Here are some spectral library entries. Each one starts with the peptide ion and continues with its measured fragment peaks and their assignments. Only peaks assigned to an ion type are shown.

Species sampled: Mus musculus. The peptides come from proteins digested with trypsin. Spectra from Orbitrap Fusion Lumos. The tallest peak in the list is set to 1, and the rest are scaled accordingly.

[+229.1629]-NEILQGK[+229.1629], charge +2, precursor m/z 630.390
230.170,1.000 [intact tag];316.218,0.103 [a1];344.213,0.314 [b1];
376.275,0.183 [y1];433.297,0.383 [y2];445.260,0.214 [a2];
473.255,0.731 [b2];543.343,0.057 [y3-H2O];558.343,0.177 [a3];
561.355,0.349 [y3];586.339,0.575 [b3];621.385,0.063 [precursor-H2O^2];
621.875,0.212 [precursor-NH3^2];671.430,0.044 [a4];674.439,0.441 [y4];
699.423,0.356 [b4];787.523,0.210 [y5];827.482,0.251 [b5];
884.504,0.092 [b6];898.557,0.051 [y6-H2O];916.566,0.123 [y6]
Probability: 99%

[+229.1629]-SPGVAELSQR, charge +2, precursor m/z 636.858
155.081,0.084 [int. PG];158.092,0.065 [y1-NH3];175.118,0.349 [y1];
201.087,0.071 [int. AE];216.098,0.070 [int. SQ];230.170,0.822 [intact tag];
254.150,0.114 [int. PGV];286.150,0.062 [y2-NH3];289.207,0.430 [a1];
303.177,0.051 [y2];314.170,0.035 [int. AEL];317.202,0.566 [b1];
325.187,0.050 [int. PGVA];373.182,0.086 [y3-NH3];390.209,0.067 [y3];
454.229,0.169 [int. PGVAE];471.276,0.133 [b3];478.761,0.044 [y9^2];
503.293,0.302 [y4];542.349,0.147 [a4];567.313,0.059 [int. PGVAEL];
570.344,0.338 [b4];613.386,0.030 [a5];627.854,0.137 [precursor-H2O^2];
632.336,0.068 [y5];641.381,0.240 [b5];703.372,0.144 [y6];
742.428,0.084 [a6];770.423,0.554 [b6];802.442,0.044 [y7];
859.462,0.110 [y8];883.508,0.138 [b7];938.502,0.052 [y9-H2O];
952.526,0.046 [b8-H2O];956.514,1.000 [y9];970.537,0.074 [b8]
Probability: 99%

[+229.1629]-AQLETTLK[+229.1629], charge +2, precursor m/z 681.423
230.170,1.000 [intact tag];273.212,0.238 [a1];301.207,0.360 [b1];
376.276,0.491 [y1];401.271,0.137 [a2];429.266,0.479 [b2];
489.359,0.195 [y2];514.355,0.147 [a3];542.350,0.241 [b3];
590.407,0.170 [y3];643.399,0.073 [a4];671.392,0.437 [b4];
691.455,0.296 [y4];744.444,0.055 [a5];772.440,0.216 [b5];
820.498,0.258 [y5];845.493,0.043 [a6];855.478,0.093 [b6-H2O];
873.488,0.193 [b6];933.581,0.216 [y6];958.574,0.049 [a7];
968.565,0.048 [b7-H2O];986.572,0.126 [b7];1044.618,0.050 [y7-NH3];
1061.640,0.175 [y7]
Probability: 99%

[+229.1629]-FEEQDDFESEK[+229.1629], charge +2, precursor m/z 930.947
230.169,1.000 [intact tag];349.243,0.168 [a1];376.275,0.294 [y1];
377.238,0.175 [b1];478.286,0.097 [a2];505.318,0.075 [y2];
506.280,0.227 [b2];592.349,0.156 [y3];607.327,0.048 [a3];
635.323,0.186 [b3];721.393,0.130 [y4];763.379,0.143 [b4];
868.460,0.140 [y5];878.408,0.242 [b5];921.941,0.110 [precursor-H2O^2];
983.486,0.179 [y6];993.435,0.427 [b6];1140.502,0.090 [b7];
1226.572,0.052 [y8];1269.544,0.124 [b8];1484.660,0.065 [y10]
Probability: 99%

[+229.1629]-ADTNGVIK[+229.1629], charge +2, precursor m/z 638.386
230.170,1.000 [intact tag];273.212,0.061 [a1];301.207,0.097 [b1];
376.275,0.530 [y1];416.234,0.193 [b2];489.359,0.086 [y2];
629.874,0.120 [precursor-NH3^2];631.325,0.030 [b4];645.448,0.057 [y4];
688.347,0.105 [b5];759.492,0.058 [y5];787.415,0.132 [b6];
860.539,0.111 [y6];900.498,0.226 [b7];975.565,0.066 [y7]
Probability: 99%

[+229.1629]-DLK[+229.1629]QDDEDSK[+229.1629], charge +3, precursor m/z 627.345
230.170,1.000 [intact tag];345.197,0.590 [b1];376.275,0.155 [y1];
430.286,0.102 [a2];458.281,0.142 [b2];463.308,0.835 [y2];
472.303,0.102 [b4^2];578.334,0.222 [y3];707.378,0.373 [y4];
714.434,0.056 [int. LK[+229.1629]QD];716.379,0.035 [int. K[+229.1629]QDD];815.538,0.163 [b3];
822.404,0.338 [y5];937.431,0.163 [y6];1048.464,0.053 [y7-NH3];
1058.624,0.658 [b5];1065.488,0.112 [y7];1173.652,0.701 [b6];
1302.694,0.120 [b7];1417.720,0.701 [b8];1422.748,0.118 [y8];
1504.752,0.049 [b9];1535.832,0.403 [y9]
Probability: 99%